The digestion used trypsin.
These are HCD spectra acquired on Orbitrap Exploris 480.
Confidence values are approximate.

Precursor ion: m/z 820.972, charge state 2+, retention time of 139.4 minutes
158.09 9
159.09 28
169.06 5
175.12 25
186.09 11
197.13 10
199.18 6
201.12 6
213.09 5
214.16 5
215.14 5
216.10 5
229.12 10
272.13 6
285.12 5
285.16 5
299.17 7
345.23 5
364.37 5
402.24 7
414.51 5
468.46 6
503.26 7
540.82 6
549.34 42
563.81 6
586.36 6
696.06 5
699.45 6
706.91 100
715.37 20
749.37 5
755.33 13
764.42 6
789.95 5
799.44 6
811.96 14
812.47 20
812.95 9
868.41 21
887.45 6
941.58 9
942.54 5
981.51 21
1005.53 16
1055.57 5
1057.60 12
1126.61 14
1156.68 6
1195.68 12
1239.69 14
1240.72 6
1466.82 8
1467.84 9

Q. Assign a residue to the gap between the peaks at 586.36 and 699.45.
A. gap=113.09; residue=leucine or isoleucine (L/I); residue mass=113.08

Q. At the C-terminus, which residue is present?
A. R, arginine.

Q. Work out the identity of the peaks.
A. y1 (175.12), y3 (402.24), y5 (586.36), y6 (699.45), y8 (941.58), y9^2 (549.34), y12^2 (706.91), b2 (229.12), b9 (1055.57), b10 (1126.61), b10^2 (563.81), b11 (1239.69), b13 (1466.82), y1-NH3 (158.09), y2-NH3 (272.13), y10-NH3 (1195.68), a2 (201.12), parent-H2O^2 (811.96), parent-H2O^2 isotope (812.47)

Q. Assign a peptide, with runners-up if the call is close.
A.
- IDTVDRELLALLNR (confident)